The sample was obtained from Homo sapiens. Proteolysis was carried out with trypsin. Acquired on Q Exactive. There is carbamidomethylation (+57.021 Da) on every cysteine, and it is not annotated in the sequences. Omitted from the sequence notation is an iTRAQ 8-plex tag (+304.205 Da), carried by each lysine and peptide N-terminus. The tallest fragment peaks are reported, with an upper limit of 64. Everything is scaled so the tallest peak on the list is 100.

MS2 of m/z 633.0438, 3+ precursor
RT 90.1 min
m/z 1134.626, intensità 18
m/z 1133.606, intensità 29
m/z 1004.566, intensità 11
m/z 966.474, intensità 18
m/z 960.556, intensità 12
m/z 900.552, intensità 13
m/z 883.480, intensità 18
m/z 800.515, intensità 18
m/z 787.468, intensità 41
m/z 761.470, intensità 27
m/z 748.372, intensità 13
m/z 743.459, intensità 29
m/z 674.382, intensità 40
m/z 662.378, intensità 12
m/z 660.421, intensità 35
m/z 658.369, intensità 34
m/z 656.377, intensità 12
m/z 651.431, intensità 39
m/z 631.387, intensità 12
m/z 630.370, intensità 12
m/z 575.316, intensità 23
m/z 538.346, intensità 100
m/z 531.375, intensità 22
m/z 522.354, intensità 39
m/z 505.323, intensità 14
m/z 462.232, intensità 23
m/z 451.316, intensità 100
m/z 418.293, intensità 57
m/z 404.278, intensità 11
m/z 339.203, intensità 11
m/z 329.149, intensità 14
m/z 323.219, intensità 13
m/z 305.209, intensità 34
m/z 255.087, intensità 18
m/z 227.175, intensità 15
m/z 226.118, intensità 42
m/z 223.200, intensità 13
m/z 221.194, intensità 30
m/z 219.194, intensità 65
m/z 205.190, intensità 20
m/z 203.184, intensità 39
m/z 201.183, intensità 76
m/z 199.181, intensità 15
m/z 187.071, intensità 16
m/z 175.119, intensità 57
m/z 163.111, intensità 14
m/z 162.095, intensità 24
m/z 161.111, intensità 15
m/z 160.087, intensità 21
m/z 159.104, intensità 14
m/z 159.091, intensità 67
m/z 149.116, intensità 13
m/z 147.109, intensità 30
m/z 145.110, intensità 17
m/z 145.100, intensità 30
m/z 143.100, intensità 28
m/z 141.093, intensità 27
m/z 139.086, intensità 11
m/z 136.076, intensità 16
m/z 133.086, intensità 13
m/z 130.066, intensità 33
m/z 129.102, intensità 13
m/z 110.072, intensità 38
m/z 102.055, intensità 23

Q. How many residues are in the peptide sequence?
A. The peptide has 11 residues.

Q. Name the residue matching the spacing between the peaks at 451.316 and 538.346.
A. The observed gap, 87.030, agrees with the residue mass of serine (S), 87.032.

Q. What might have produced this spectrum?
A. ILETWGELLSK, probability 99%

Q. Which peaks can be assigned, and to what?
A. [(102.055, "imm E"), (159.091, "imm W"), (305.209, "whole tag"), (418.293, "b_1+"), (451.316, "y_1+"), (531.375, "b_2+"), (538.346, "y_2+"), (651.431, "y_3+"), (660.421, "b_3+"), (743.459, "b_4-H2O+"), (761.470, "b_4+"), (1004.566, "b_6+"), (1133.606, "b_7+")]

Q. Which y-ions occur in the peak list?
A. y1, y2 and y3.